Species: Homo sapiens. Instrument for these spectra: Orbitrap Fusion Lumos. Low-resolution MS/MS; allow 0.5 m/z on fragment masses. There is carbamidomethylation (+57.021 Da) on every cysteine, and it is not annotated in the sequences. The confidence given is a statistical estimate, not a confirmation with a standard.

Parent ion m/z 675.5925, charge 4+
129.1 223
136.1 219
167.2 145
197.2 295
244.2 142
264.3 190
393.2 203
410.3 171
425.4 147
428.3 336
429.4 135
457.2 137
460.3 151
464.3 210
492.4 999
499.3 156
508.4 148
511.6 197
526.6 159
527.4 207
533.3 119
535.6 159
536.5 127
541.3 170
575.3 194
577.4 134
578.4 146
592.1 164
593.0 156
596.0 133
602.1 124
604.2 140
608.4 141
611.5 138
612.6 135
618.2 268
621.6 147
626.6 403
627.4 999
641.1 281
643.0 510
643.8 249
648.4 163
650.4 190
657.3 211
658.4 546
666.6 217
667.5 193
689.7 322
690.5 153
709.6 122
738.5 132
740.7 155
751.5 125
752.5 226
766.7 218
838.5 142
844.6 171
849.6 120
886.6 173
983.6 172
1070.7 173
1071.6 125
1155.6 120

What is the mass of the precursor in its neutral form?
Result 2698.341 Da; calc: (m/z − 1.00728) × 4.

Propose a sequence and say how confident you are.
RPPPGPAPAAASPGPPPPAS[Phospho]PPGAPASPR - 98%

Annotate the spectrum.
527.4,y5
264.3,y5(2+)
752.5,y8
849.6,y9
425.4,y9(2+)
738.5,y15(2+)
983.6,b11
492.4,b11(2+)
1070.7,b12
129.1,a1
689.7,y14(2+) or y15-98(2+)
766.7,y17-98(2+) or y16(2+)
1071.6,b12 13C